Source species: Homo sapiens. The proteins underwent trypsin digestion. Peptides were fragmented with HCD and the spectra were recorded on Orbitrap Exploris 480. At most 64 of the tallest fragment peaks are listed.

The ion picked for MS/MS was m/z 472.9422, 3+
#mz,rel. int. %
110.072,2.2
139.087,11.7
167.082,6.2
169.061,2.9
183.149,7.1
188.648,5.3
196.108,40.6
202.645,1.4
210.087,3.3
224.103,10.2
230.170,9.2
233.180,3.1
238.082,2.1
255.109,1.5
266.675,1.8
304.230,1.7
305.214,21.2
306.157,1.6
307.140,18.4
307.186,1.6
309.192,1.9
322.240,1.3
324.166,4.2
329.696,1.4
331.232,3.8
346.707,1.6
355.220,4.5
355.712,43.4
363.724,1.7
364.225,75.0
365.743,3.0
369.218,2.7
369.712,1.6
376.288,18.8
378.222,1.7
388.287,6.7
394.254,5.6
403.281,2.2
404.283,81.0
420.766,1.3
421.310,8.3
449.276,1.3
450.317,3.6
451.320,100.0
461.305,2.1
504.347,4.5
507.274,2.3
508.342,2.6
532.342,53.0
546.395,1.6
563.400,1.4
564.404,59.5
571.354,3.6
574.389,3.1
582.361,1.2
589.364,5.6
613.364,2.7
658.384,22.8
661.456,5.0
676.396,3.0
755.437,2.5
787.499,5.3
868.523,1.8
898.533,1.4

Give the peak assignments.
| m/z | ion |
|---|---|
| 305.21 | tag ion |
| 331.23 | y3++ |
| 365.74 | y4-H3PO4++ |
| 376.29 | a1 |
| 394.25 | y5-H3PO4++ |
| 404.28 | b1 |
| 451.32 | y1 |
| 504.35 | a2 |
| 507.27 | y6++ |
| 532.34 | b2 |
| 546.40 | y2-H2O |
| 564.40 | y2 |
| 571.35 | b3-H2O |
| 589.36 | b3 |
| 658.38 | b4-H3PO4 |
| 661.46 | y3 |
| 755.44 | b5-H3PO4 |
| 787.50 | y5-H3PO4 |
| 868.52 | b6-H3PO4 |

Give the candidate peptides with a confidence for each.
[TMTpro]-VQGS[Phospho]PLK[TMTpro] (prob. 99%)